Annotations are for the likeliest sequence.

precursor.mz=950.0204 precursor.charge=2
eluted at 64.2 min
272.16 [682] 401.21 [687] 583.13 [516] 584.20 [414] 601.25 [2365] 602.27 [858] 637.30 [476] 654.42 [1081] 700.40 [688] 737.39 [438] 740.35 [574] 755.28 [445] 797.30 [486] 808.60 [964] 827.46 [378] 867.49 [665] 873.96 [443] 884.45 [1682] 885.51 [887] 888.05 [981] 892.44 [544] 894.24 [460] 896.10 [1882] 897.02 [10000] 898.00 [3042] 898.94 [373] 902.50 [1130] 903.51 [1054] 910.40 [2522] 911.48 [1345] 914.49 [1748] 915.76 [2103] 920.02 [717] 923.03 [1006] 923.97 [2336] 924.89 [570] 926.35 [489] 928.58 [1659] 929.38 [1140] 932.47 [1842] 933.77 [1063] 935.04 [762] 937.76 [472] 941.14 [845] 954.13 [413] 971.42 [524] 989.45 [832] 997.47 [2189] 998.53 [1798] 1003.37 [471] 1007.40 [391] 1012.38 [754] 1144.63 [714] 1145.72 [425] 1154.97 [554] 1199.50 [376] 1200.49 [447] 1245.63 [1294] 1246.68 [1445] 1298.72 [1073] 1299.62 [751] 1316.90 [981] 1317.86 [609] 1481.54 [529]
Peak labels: 272.16 (y2+ +PR) | 401.21 (y3+ +E) | 601.25 (y5+ +TV) | 700.40 (y6+ +V) | 910.40 (y8+ +PI) | 997.47 (y9+ +S) | 1144.63 (y10+ +F) | 1245.63 (y11+ +T) | 1316.90 (y12+ +A) | 808.60 (y15++ +GNQ) | 654.42 (b6+) | 755.28 (b7+ +T) | 902.50 (b8+ +F) | 989.45 (b9+ +S) | 1199.50 (b11+ +PI) | 1298.72 (b12+ +V) | 892.44 (y8-H2O+) | 637.30 (b6-NH3+) | 737.39 (b7-H2O+) | 884.45 (b8-H2O+) | 971.42 (b9-H2O+) | 941.14 (p-H2O++) | 602.27 (y5+ M+1) | 911.48 (y8+ M+1) | 1145.72 (y10+ M+1) | 1317.86 (y12+ M+1)
Sequence: [Carbamidomethyl]-LLGNQATFSPIVTVEPR (likely)
Measured neutral mass: 1898.026 Da

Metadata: Digestion: trypsin. Fragmentation | CID. Fragments were measured at unit resolution, so match them within 0.5 m/z.